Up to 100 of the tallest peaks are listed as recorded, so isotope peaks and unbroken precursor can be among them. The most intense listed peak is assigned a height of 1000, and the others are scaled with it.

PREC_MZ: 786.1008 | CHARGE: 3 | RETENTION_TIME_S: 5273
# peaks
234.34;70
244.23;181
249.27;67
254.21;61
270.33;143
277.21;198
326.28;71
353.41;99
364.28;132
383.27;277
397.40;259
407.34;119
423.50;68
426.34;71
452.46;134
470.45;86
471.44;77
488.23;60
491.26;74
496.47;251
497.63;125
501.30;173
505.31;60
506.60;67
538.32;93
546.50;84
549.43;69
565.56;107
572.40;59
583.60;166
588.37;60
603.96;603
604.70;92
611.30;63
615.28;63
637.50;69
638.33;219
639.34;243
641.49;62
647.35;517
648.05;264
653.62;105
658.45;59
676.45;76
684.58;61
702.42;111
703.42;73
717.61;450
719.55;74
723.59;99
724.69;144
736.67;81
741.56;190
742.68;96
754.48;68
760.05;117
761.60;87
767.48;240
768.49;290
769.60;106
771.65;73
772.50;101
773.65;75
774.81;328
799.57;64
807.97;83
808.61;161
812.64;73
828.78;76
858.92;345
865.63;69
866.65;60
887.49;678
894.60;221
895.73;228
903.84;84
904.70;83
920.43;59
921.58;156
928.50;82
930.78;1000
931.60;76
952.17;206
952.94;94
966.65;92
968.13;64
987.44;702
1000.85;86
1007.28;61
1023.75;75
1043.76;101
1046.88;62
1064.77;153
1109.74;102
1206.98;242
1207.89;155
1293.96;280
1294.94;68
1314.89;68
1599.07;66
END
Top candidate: VAVLISGTGSN(deam)LQALIDSTRDPK (60%); or VAVLISGTGSNLQ(deam)ALIDSTRDPK (30%)
Same sequence; the site is what is uncertain.
Neutral mass: 2355.281 Da
Annotation, taking the likeliest candidate:
y2	244.23
b3	270.33
b4	383.27
b5	496.47
b6-18	565.56
b6	583.60
b14-18(2+)	648.05
b8-18 or y21-18(3+)	723.59
y13(2+)	736.67
b8	741.56
b8 iso1	742.68
y15-18(2+)	799.57
y15(2+)	808.61
y16(2+)	858.92
y17(2+)	887.49
b19(2+)	921.58
y18(2+)	930.78
y19(2+)	987.44

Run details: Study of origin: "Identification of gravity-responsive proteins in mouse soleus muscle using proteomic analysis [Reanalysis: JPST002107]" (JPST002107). The sample was obtained from Mus musculus. For digestion, trypsin was used. How were the spectra acquired? On LTQ Orbitrap Elite, using CID. MS2 resolution: low (0.5 m/z tolerance).